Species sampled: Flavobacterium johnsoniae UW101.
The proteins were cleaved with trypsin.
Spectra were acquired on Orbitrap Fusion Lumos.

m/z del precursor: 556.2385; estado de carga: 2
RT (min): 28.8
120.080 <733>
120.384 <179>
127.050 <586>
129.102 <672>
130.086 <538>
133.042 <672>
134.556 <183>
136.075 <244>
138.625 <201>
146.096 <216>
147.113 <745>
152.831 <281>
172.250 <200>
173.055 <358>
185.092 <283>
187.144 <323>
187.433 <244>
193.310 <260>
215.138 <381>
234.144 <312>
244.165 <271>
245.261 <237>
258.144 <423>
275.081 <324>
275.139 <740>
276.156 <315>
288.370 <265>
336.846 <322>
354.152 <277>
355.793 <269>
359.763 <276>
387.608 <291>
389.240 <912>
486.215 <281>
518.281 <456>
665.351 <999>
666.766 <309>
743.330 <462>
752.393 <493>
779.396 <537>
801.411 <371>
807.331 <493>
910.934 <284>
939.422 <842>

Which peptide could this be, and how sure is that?
1. GDC[Carbamidomethyl]NFELEK - 99%

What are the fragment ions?
F immonium (120.080), y1-H2O (129.102), y1-NH3 (130.086), C(cam) immonium (133.042), y1 (147.113), b2 (173.055), y2-H2O (258.144), y2 (276.156), y3 (389.240), y4 (518.281), y5 (665.351), y6 (779.396), y7 (939.422)

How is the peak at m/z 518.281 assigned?
m/z 518.281, ion y4, the last 4 residues (ELEK), charge 1+.

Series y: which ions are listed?
y1, y2, y3, y4, y5, y6 and y7.